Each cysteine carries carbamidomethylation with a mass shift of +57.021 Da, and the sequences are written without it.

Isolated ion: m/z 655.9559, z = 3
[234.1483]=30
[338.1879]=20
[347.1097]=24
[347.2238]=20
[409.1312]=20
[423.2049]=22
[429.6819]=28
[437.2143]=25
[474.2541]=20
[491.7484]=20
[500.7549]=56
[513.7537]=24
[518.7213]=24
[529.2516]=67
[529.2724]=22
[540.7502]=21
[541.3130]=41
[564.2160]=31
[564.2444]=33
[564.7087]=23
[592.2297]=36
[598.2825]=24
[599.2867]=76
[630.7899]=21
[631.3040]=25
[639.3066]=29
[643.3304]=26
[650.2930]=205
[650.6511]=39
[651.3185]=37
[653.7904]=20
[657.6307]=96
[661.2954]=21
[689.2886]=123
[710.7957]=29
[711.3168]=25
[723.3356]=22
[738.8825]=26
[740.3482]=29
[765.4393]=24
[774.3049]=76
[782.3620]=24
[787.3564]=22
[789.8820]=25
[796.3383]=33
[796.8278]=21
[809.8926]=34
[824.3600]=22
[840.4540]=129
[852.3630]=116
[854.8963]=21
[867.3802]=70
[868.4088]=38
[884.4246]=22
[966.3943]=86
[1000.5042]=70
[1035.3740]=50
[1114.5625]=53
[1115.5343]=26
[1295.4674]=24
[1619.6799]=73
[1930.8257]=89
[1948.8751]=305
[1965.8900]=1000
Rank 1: RGGGGSGCYNCGELGHISK (0.90)
Mass error: -6.2 ppm | Explained intensity: 58% | Backbone bonds with an ion: 9 of 18 | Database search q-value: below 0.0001 | Stretches of unproven order: R1-G7, E13-L14, G15-H16, S18-K19
Assignments: 234.1483 -> y2+, 347.2238 -> y3+, 541.3130 -> y5+, 840.4540 -> y8+, 1000.5042 -> y9+, 500.7549 -> y9++, 1114.5625 -> y10+, 639.3066 -> y11++, 529.2516 -> b7+, 689.2886 -> b8+, 852.3630 -> b9+, 966.3943 -> b10+, 592.2297 -> b12++, 1619.6799 -> b16+, 765.4393 -> y7-H2O+, 491.7484 -> y9-H2O++, 630.7899 -> y11-NH3++, 710.7957 -> y12-NH3++, 1295.4674 -> b13-NH3+, 824.3600 -> a9+, 650.2930 -> precursor-NH3+++, 1965.8900 -> precursor+, 338.1879 -> internal-HIS

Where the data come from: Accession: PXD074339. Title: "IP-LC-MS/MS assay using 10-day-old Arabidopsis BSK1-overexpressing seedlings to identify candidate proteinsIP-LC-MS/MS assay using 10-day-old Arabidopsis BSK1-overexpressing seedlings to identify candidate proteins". Biological source: Arabidopsis thaliana. Experimental condition: material: seedlings; time: 10 days; extract: anti-GFP immunoprecipitation. Proteolysis: trypsin. Which instrument and fragmentation? timsTOF Pro and CID.